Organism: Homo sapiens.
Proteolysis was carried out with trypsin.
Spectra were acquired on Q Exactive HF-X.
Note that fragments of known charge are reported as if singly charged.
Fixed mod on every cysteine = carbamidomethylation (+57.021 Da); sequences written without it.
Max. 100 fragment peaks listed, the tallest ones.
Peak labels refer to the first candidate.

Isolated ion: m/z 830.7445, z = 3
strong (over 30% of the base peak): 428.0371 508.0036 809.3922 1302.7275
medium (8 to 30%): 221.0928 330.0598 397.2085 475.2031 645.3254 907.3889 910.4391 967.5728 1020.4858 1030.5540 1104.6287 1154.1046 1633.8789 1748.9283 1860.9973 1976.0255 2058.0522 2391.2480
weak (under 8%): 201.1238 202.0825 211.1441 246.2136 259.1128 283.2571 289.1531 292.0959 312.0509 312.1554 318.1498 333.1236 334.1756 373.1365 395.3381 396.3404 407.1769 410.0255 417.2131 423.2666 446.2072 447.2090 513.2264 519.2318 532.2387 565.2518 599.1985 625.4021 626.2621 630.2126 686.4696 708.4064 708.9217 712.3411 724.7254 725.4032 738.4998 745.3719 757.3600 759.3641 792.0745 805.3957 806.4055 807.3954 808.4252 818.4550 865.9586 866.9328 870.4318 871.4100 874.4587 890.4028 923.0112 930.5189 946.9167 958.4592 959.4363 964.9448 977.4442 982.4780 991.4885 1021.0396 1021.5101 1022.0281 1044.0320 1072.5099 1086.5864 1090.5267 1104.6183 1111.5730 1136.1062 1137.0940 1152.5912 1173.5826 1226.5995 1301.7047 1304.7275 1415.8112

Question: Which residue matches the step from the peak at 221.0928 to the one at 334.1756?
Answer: Measured gap 113.0828 versus residue mass 113.0841: a match to leucine or isoleucine (L/I).

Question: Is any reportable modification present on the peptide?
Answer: Yes. Present: phosphorylation on T4, a SILAC label on K21 and a SILAC label on K22.

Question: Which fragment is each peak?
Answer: [(283.26, "y(2) +K(+4)K(+4)"), (396.34, "y(3) +I"), (625.40, "y(5) +ND"), (738.50, "y(6) +I"), (967.57, "y(9) +GGD"), (1104.63, "y(10) +H"), (1302.73, "y(12) +PT"), (1415.81, "y(13) +I"), (708.41, "y(13)²⁺"), (1633.88, "y(15) +SM"), (874.46, "y(16)²⁺ +N"), (1861.00, "y(17) +L"), (1976.03, "y(18) +D"), (221.09, "b(2) +GY"), (334.18, "b(3) +L"), (630.21, "b(5) +T(ph)D"), (808.43, "y(15)-H2O²⁺"), (865.96, "y(16)-NH3²⁺"), (1086.59, "y(20)-H3PO4²⁺"), (417.21, "b(4)-H3PO4"), (532.24, "b(5)-H3PO4"), (645.33, "b(6)-H3PO4"), (759.36, "b(7)-H3PO4"), (977.44, "b(9)-H3PO4"), (1090.53, "b(10)-H3PO4"), (333.12, "int. NSM"), (446.21, "int. LNSM")]

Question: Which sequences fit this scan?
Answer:
- GYLT(ph)DLNSMIPTHGGDINDIK(+4)K(+4) - 0.99

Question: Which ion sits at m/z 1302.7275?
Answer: What appears at m/z 1302.7275 is y(12), namely the last 12 residues (PTHGGDINDIKK), charge 1+.

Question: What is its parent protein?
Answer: Pre-mRNA-processing factor 6 (PRPF6, O94906), residues 272 to 293.

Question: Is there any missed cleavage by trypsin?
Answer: Zero.

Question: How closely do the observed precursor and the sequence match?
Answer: Error in ppm: +0.1 (calculated m/z 830.7444).